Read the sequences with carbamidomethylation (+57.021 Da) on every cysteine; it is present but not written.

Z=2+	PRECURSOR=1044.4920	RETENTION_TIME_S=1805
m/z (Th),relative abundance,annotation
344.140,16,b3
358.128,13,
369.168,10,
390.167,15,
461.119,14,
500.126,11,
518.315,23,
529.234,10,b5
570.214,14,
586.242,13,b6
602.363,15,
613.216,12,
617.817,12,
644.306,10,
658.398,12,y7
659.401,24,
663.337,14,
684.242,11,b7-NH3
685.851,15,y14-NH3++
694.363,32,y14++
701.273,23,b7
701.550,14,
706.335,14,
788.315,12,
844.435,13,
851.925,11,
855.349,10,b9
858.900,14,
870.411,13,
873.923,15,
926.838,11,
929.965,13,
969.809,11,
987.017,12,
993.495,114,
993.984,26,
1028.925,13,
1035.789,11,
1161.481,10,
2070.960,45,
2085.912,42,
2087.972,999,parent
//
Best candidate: DDLANGDPGQFNADGLGAGKR (confidence 0.90)
Protein match: Vitamin B12-dependent ribonucleotide reductase (CCNA_01966, A0A0H3C970); Location: 798-818; Stretches of unproven order: D1-L3, A4-N5, P8-G9, Q10-D14, G15-R21

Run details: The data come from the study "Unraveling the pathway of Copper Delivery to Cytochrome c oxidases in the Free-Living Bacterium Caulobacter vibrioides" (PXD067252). Sample origin: Caulobacter vibrioides NA1000. Proteins were proteolysed with trypsin. MS instrument: timsTOF Pro.